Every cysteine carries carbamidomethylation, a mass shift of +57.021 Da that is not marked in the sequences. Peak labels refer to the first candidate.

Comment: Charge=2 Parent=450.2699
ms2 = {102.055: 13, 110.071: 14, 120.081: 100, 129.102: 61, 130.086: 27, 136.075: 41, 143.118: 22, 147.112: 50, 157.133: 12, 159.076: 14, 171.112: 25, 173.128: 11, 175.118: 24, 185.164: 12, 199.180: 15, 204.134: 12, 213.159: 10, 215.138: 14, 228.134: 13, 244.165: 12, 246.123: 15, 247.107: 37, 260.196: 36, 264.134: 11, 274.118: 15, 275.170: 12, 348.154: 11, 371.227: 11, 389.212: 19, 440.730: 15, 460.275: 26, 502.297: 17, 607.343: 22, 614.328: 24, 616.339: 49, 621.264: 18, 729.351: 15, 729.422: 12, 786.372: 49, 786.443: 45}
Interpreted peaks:
m/z 147.112: y1 +K
m/z 204.134: y2 +G
m/z 275.170: y3 +A
m/z 389.212: y4 +N
m/z 502.297: y5 +L
m/z 616.339: y6 +N
m/z 729.422: y7 +I
m/z 786.443: y8 +G
m/z 171.112: b2 +LG
m/z 129.102: y1-H2O
m/z 130.086: y1-NH3
m/z 143.118: a2
Candidates, best first: {"LGINLNAGK": "almost certain"}
Modified residues: none | Molecular formula: C39H70N12O12 | Calculated mass: 898.5236 Da | Error: +1.8 ppm | Share of listed intensity explained: 37% | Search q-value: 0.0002 | From protein: Cytoplasmic FMR1-interacting protein (LOC116287220, A0A6P8HAN4) | Position in protein: 733-741 | Neutral mass: 898.525 Da | Order taken from the database: none

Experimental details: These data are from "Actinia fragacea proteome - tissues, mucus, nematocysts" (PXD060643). The sample analysed here came from Actinia fragacea. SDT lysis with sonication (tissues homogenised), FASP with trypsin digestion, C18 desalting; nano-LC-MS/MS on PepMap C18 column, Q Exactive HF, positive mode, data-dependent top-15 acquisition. Recorded for this sample: material: nematocysts; extract: SDT buffer protein extract, trypsin digest. Enzymatic digestion was performed using trypsin. The instrument was Q Exactive HF.